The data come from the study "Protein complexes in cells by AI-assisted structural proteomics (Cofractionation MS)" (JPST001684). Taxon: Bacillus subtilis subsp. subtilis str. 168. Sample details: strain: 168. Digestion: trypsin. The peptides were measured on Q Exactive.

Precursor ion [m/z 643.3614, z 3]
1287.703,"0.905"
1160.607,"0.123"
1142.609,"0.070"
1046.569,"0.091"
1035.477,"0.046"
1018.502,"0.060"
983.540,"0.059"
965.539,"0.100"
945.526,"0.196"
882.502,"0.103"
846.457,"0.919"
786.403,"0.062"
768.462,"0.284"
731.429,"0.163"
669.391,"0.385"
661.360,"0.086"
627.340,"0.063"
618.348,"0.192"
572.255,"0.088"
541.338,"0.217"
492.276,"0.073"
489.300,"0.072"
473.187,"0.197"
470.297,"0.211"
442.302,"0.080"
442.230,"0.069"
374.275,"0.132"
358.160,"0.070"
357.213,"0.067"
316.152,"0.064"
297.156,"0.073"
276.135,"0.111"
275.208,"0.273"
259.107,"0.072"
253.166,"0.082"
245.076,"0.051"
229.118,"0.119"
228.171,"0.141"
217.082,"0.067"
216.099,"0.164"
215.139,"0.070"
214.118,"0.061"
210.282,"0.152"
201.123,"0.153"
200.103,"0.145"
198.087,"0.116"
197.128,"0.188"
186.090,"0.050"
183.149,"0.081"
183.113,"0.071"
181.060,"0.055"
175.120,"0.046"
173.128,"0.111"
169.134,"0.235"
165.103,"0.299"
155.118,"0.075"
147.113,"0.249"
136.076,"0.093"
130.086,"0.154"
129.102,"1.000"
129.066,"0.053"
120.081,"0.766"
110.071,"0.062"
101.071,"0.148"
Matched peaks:
| m/z | ion |
|---|---|
| 101.071 | imm(Q) |
| 129.102 | y1-H2O |
| 130.086 | y1-NH3 |
| 147.113 | y1 |
| 228.171 | b2 |
| 275.208 | y2 |
| 316.152 | int. TVD |
| 357.213 | b3 |
| 358.160 | int. DIE |
| 374.275 | y3 |
| 442.230 | int. EIAQ |
| 442.302 | a4 |
| 470.297 | b4 |
| 473.187 | int. DIED |
| 489.300 | y4 |
| 492.276 | b9^2+ |
| 541.338 | b5 |
| 618.348 | y5 |
| 669.391 | b6 |
| 731.429 | y6 |
| 768.462 | b7 |
| 846.457 | y7 |
| 882.502 | b8 |
| 945.526 | y8 |
| 965.539 | b9-H2O |
| 983.540 | b9 |
| 1046.569 | y9 |
| 1142.609 | y10-H2O |
| 1160.607 | y10 |
Proposed sequence: KVEIAQVNTVDIEDVKK
Est. probability: 0.99
Alternatives: none close
Chemical formula: C84H146N22O29 | Calculated monoisotopic mass: 1927.0626 Da | Bonds covered: 15 of 16 | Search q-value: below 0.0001 | Protein: Manganese-dependent inorganic pyrophosphatase (ppaC, P37487) | Taxon: Bacillus subtilis | Measured neutral mass: 1927.062 Da